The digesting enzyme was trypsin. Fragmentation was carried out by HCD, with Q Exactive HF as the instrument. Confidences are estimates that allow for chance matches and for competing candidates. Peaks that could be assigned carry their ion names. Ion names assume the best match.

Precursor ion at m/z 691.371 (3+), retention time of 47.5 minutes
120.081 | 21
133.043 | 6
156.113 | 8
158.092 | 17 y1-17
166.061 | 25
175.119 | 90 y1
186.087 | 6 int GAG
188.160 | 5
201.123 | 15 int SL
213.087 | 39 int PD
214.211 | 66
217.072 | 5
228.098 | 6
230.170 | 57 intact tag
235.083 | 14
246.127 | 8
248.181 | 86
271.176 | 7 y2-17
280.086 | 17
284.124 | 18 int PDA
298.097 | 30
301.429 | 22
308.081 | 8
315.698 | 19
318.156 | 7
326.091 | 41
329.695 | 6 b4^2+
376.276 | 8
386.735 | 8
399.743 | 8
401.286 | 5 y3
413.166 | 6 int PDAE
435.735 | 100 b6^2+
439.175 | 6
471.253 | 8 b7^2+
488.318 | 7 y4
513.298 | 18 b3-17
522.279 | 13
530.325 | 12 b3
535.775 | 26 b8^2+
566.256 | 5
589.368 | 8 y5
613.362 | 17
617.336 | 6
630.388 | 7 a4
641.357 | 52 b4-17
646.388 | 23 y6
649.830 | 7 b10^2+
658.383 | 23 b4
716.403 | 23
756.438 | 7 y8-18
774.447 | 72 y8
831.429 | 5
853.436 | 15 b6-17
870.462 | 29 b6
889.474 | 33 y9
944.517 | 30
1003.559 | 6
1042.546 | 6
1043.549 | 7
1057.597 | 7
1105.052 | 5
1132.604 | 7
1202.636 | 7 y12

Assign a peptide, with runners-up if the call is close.
[+229.1629]-RGSQPDAELDGAGTSLLR
Match probability: 99%